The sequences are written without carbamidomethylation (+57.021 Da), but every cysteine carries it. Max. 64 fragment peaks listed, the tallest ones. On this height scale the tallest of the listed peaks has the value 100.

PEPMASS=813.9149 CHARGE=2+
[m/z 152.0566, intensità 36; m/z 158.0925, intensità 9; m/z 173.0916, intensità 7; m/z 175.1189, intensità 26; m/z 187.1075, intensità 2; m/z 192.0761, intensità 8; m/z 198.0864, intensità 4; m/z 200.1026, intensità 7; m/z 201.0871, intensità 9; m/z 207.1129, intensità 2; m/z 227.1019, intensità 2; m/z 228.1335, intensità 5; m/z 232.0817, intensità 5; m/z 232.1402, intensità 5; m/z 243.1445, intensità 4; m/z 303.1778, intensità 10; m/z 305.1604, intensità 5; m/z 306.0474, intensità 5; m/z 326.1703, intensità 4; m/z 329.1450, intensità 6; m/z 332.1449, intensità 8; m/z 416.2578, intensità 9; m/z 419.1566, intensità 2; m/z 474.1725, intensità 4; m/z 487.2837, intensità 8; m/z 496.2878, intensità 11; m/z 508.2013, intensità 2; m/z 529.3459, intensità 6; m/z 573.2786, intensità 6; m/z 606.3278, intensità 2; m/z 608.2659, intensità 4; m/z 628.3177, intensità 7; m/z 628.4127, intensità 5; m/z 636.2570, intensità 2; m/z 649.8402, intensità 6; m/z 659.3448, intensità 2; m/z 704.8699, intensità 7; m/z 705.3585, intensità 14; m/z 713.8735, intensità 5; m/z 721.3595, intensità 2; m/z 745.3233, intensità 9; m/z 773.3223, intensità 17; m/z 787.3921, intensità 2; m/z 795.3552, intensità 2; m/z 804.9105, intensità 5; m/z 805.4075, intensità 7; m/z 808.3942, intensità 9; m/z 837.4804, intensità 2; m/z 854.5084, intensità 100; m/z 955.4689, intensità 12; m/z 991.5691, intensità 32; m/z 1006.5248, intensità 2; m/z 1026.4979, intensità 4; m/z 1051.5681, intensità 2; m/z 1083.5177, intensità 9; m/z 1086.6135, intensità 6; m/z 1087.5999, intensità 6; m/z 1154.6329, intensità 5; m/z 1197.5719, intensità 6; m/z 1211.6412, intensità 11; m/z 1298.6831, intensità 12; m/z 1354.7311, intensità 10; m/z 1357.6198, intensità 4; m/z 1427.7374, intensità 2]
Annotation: {"158.0925": "y1-NH3", "173.0916": "a2", "175.1189": "y1", "201.0871": "b2", "227.1019": "int. PE", "232.1402": "y2", "303.1778": "y3", "326.1703": "int. PEV", "329.1450": "b3", "416.2578": "y4", "487.2837": "y9-H2O++", "496.2878": "y9++", "529.3459": "y5", "606.3278": "y11++", "608.2659": "a6", "628.4127": "y6", "636.2570": "b6", "649.8402": "y12++", "704.8699": "y13-H2O++", "705.3585": "y13-NH3++", "713.8735": "y13++", "745.3233": "a7", "773.3223": "b7", "804.9105": "precursor-H2O++", "805.4075": "precursor-NH3++", "837.4804": "y8-NH3", "854.5084": "y8", "991.5691": "y9", "1154.6329": "y10", "1211.6412": "y11", "1298.6831": "y12"}
Peptide: AEQSGYHPEVILAGR (prob. 99%)
Molecular formula: C71H111N21O23 | Calculated monoisotopic mass: 1625.8162 Da | Precursor error: -0.6 ppm | Bonds covered: 12 of 14 | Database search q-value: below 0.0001 | Residues whose order the peaks leave open: A1-E2, P8-E9
Likely also present: AAGACNGAFSTTACLR, charge 2, m/z 814.37; its peaks: b3 200.1026, y7 808.3942, y8 955.4689, y9 1026.4979, y10 1083.5177, y11 1197.5719

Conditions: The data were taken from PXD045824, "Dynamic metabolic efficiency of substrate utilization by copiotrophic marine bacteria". Species listed for the study: Alteromonas macleodii and Ruegeria pomeroyi DSS-3. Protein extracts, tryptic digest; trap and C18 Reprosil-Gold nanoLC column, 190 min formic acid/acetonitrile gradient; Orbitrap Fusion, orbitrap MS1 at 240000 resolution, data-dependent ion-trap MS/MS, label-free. Conditions of this sample: strain: DSS-3; material: cells; medium: glucose + acetate. Proteolysis was carried out with trypsin. The mass spectrometer used for acquisition was Orbitrap Fusion.